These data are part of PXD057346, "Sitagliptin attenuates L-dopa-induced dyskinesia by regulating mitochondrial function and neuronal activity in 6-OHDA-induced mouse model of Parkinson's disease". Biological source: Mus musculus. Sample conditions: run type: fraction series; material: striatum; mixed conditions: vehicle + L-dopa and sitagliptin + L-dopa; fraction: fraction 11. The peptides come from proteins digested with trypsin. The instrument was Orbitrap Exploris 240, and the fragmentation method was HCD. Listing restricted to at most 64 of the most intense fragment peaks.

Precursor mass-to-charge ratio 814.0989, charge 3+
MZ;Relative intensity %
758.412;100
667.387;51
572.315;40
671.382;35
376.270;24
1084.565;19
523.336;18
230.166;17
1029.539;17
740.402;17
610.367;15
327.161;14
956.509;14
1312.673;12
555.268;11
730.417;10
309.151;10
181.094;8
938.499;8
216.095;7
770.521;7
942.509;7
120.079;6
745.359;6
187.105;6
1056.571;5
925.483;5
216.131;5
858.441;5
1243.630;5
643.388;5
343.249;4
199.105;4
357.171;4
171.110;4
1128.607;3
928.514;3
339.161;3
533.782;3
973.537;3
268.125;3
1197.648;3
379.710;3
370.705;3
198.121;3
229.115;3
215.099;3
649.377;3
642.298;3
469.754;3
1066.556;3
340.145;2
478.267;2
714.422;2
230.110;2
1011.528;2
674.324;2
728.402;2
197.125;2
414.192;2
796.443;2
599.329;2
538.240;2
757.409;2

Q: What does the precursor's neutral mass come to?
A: A neutral mass of 2439.275 Da follows from (m/z − 1.00728) × 3.

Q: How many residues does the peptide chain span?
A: Number of residues: 19.

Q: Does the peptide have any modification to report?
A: Yes, record a TMT 6/10/11-plex tag on the N-terminus and a TMT 6/10/11-plex tag on K19.

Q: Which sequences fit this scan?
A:
1) (tmt)-LGGDVSPTQIDVSQFGSFK(tmt), confident

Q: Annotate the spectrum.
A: immonium F 120.079 | internal PT-CO 171.110 | internal PT-H2O 181.094 | internal VS 187.105 | internal PT 199.105 | internal DV 215.099 | internal SQ 216.095 | internal ID 229.115 | internal TQ 230.110 | tag ion 230.166 | internal PTQ-H2O 309.151 | internal PTQ 327.161 | b1 343.249 | internal QID 357.171 | y1 376.270 | internal SPTQ 414.192 | y2 523.336 | internal PTQID 555.268 | b4 572.315 | y3 610.367 | a5 643.388 | y4-H2O 649.377 | y4 667.387 | b5 671.382 | a6 730.417 | b6-H2O 740.402 | b6 758.412 | y5-H2O 796.443 | y6-NH3 925.483 | a8 928.514 | b8-H2O 938.499 | y6 942.509 | b8 956.509 | y7-H2O 1011.528 | y7 1029.539 | a9 1056.571 | b9-H2O 1066.556 | b9 1084.565 | y8 1128.607 | b10 1197.648 | y9 1243.630 | b11 1312.673
Likely co-fragmented peptide: (tmt)-WEEAIPLALK(tmt) (2+), giving b3 674.324 | b4 745.359 | y5 770.521 | b5 858.441